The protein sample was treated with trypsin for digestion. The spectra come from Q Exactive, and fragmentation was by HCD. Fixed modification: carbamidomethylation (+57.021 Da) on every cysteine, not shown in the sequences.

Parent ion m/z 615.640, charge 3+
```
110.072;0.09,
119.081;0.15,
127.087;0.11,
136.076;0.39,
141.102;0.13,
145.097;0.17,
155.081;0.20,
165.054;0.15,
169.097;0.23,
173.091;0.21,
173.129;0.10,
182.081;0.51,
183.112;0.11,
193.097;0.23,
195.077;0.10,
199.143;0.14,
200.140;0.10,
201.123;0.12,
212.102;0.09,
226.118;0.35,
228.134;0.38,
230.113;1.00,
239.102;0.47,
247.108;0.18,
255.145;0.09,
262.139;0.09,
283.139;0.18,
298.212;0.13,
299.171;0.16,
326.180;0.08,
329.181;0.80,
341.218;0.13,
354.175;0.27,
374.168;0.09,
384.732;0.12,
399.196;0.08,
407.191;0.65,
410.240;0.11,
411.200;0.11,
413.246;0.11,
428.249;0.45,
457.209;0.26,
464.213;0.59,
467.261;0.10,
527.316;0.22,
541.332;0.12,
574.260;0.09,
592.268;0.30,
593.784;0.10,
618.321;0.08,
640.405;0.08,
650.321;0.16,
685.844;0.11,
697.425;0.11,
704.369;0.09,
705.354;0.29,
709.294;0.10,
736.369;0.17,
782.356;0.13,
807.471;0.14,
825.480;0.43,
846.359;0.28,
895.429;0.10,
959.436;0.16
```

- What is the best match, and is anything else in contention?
  [-17.0265]-QYVTALNIIHYM[+15.9949]HDK
Certainty: 99%

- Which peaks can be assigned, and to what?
  - 262.139: y2
- 399.196: y3
- 709.294: y5
- 846.359: y6
- 959.436: y7
- 593.784: y9++
- 650.321: y10++
- 685.844: y11++
- 736.369: y12++
- 374.168: b3
- 782.356: y6-CH4SO
- 704.369: y12-CH4SO++
- 457.209: b4-H2O
- 247.108: a2
- 110.072: Imm-H
- 136.076: Imm-Y

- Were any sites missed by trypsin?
  Zero missed sites.

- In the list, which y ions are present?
  y2, y3, y5, y6, y7, y9, y10, y11 and y12.